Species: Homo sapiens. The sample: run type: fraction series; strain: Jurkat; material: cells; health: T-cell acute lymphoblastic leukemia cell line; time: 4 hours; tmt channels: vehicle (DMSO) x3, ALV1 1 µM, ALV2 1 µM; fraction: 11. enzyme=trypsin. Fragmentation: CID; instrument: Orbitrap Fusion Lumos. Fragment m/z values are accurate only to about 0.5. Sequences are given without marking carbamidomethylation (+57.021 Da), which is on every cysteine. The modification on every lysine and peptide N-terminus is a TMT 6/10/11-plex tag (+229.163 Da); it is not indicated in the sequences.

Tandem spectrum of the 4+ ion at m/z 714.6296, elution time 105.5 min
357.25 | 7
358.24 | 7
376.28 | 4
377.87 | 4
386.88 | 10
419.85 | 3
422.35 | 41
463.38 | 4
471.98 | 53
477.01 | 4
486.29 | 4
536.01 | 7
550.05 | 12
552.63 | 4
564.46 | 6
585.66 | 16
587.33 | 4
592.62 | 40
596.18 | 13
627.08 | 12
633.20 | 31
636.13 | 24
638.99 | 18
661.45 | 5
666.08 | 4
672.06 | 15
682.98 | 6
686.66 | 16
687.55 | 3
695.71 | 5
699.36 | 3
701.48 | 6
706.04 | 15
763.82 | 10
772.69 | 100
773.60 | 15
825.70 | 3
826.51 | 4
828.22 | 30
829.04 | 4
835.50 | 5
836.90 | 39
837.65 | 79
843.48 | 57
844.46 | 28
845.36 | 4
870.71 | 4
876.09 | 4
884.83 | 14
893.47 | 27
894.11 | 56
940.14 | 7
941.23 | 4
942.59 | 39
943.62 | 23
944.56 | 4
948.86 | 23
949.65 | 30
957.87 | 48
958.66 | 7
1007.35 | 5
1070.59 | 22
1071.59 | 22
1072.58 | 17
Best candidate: LEDGQAVQLEDGTTAFIHHTSK (secure, 99%)
Modifications: only the fixed ones | Formula: C119[13C]8H201N31[15N]2O41 | Monoisotopic mass: 2854.4867 Da | Bond coverage: 16 of 21 | Measured neutral mass: 2854.489 Da | Residues whose order the peaks leave open: L1-D3, G4-Q5, D11-G12, F16-I17
Ion assignments: 376.28 y1, 386.88 b5²⁺, 419.85 y5²⁺, 463.38 y2, 471.98 b7²⁺, 550.05 y7²⁺, 564.46 y3, 585.66 y8²⁺, 587.33 b3, 596.18 y14³⁺, 636.13 y9²⁺, 638.99 y15³⁺, 672.06 y16³⁺, 686.66 y10²⁺, 701.48 y4, 772.69 y12²⁺, 826.51 b6-NH3, 836.90 y13²⁺, 843.48 b6, 844.46 b6 M+1, 893.47 y14²⁺, 942.59 b7, 943.62 b7 M+1, 957.87 y15²⁺, 1070.59 b8